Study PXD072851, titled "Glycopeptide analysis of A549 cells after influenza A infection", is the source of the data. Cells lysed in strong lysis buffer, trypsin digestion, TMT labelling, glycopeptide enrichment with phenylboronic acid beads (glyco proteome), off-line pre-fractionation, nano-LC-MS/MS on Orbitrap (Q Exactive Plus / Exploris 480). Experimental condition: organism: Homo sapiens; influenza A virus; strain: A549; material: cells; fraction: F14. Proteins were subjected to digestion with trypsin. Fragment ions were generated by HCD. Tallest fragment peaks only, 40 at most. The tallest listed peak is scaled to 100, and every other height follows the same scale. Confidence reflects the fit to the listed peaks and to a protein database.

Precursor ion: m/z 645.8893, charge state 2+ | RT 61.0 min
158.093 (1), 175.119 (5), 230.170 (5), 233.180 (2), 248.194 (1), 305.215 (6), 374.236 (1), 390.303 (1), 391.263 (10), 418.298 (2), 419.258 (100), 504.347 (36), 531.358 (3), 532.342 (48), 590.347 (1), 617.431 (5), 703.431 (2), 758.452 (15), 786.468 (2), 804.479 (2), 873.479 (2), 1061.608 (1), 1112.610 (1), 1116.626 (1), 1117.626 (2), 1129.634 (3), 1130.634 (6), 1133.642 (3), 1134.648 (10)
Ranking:
* [TMTpro]-IDGITIQAR [0.90]
Elemental formula: C50[13C]7H100N14[15N]2O17; Share of listed intensity explained: 14%; Bonds covered: 6 of 8; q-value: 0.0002; Taxon: Homo sapiens; Observed mass: 1289.764 Da; Stretches of unproven order: I6-A8
What each peak is:
y1	175.119
y7	758.452
y8	873.479
b1	418.298
b3	590.347
b4	703.431
b5	804.479
y1-NH3	158.093
b5-H2O	786.468
a1	390.303
cleaved tag	305.215